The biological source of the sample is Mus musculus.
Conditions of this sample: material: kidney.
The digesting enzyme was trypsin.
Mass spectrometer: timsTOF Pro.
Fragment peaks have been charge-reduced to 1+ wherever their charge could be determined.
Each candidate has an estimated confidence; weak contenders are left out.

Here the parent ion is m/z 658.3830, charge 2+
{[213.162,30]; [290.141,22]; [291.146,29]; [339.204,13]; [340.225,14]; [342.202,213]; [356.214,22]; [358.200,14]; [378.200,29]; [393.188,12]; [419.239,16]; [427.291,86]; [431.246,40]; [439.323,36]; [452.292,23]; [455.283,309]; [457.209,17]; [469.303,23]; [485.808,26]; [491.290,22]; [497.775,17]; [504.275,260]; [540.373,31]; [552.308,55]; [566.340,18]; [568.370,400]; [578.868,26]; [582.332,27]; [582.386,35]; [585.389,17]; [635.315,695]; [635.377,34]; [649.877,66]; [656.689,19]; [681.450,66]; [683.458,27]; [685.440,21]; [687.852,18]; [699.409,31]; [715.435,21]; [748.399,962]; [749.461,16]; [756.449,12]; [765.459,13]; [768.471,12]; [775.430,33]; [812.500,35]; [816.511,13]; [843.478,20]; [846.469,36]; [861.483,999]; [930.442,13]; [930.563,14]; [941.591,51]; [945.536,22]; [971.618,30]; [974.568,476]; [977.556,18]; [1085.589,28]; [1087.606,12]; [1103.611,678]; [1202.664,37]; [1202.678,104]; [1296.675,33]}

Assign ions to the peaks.
b2	213.162
y2	290.141
b3	342.202
EIL internal	356.214
a4	427.291
y6(2+)	431.246
b4	455.283
EILL internal	469.303
y3	504.275
a5	540.373
y8(2+)	552.308
b5	568.370
y4	635.315
prec-NH3(2+)	649.877
b6	681.450
y5	748.399
b7	812.500
y6-H2O	843.478
y6	861.483
y7	974.568
y8-H2O	1085.589
y8	1103.611
y9	1202.678

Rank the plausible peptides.
IVEILLMK[+86.0368]DR
How sure: 0.90
Other contenders: -

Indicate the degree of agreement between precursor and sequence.
Calculated m/z 658.3863 implies an error of -5.1 ppm.

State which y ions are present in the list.
y2, y3, y4, y5, y6, y7, y8 and y9.